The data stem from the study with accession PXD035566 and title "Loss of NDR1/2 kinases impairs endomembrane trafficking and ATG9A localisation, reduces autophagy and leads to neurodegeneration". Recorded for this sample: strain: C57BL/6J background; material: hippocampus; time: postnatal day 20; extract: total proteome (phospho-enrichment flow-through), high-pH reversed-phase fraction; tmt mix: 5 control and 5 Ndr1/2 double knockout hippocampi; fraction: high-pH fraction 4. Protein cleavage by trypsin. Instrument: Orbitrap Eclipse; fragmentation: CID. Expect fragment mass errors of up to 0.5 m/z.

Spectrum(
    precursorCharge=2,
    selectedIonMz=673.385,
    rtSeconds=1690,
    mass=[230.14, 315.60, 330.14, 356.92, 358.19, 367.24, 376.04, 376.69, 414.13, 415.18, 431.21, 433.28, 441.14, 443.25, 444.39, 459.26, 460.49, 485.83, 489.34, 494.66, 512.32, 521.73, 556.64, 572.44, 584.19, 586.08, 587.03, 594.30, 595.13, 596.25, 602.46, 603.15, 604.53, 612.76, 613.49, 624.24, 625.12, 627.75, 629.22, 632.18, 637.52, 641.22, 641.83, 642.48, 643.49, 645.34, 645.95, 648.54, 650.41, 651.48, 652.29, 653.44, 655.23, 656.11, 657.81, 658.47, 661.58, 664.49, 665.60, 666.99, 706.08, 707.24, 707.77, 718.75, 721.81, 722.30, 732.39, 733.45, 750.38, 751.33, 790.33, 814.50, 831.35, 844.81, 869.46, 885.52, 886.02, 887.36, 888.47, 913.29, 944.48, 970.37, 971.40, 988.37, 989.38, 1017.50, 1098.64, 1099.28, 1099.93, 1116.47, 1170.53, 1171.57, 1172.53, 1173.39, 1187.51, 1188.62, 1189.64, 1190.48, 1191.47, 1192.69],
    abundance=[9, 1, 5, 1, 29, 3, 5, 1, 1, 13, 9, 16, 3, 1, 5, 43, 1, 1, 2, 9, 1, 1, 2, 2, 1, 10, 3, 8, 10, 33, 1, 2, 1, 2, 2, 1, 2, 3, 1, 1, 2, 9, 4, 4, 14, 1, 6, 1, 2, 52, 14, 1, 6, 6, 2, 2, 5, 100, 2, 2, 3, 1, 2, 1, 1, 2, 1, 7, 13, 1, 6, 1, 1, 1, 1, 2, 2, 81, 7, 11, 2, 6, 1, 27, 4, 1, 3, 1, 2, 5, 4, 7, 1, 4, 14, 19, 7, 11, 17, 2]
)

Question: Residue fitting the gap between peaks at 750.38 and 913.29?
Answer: A residue mass of 163.06, that of tyrosine (Y), matches the observed gap of 162.91.

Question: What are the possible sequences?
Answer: [+229.1629]-QTPGHYGK[+229.1629]
Estimated probability: 0.99
Competing matches: -

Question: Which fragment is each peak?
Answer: a1 330.14, b1 358.19, y2-H2O 415.18, a2 431.21, y2 433.28, b2-H2O 441.14, y6 2+ 444.39, b2 459.26, y7 2+ 494.66, y3 596.25, precursor-H2O 2+ 664.49, b5 750.38, b5 13C 751.33, y5 790.33, y6 887.36, y6 13C 888.47, b6 913.29, y7 988.37, y7 13C 989.38

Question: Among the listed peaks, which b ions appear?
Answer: b1, b2, b5 and b6.

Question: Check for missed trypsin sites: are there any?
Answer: No site was missed.